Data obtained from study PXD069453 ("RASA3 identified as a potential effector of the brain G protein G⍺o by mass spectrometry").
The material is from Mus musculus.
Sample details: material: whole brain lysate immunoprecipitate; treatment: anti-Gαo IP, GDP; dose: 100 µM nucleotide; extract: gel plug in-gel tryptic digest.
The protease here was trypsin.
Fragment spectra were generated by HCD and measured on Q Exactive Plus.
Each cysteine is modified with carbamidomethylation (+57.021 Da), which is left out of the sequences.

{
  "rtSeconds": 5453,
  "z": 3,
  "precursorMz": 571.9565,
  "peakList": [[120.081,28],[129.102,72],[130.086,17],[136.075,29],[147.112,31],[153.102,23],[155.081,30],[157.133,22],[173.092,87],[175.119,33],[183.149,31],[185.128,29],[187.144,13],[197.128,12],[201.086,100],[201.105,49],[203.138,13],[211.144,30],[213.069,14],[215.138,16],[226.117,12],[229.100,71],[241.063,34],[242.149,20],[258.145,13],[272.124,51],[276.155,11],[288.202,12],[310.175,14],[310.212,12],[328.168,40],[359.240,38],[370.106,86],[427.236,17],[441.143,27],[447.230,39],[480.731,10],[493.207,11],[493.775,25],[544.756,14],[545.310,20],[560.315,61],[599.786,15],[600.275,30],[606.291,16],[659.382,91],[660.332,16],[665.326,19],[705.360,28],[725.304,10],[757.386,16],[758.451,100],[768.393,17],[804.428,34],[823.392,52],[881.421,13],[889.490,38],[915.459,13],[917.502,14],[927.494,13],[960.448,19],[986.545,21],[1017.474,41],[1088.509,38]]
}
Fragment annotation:
mz,ion
175.119,y1+
288.202,y2+
359.240,y3+
545.310,y5+
660.332,y6+
823.392,y7+
960.448,y8+
480.731,y8++
1017.474,y9+
1088.509,y10+
544.756,y10++
665.326,y12++
757.386,y14++
201.086,b2+
272.124,b3+
599.786,y11-H2O++
600.275,y11-NH3++
173.092,a2+
136.075,imm(Y)
Potential peptides:
* AEALLQAGHYDADAIR: 99%
Modified residues: none; Elemental formula: C74H116N22O25; Precursor error: -0.3 ppm; Share of listed intensity explained: 32%; Cleavages seen: 12 of 15; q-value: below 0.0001; Source protein: Kalirin (Kalrn, A2CG49); Order not fixed by the main ion series: A1-E2, L5-Q6, A12-D13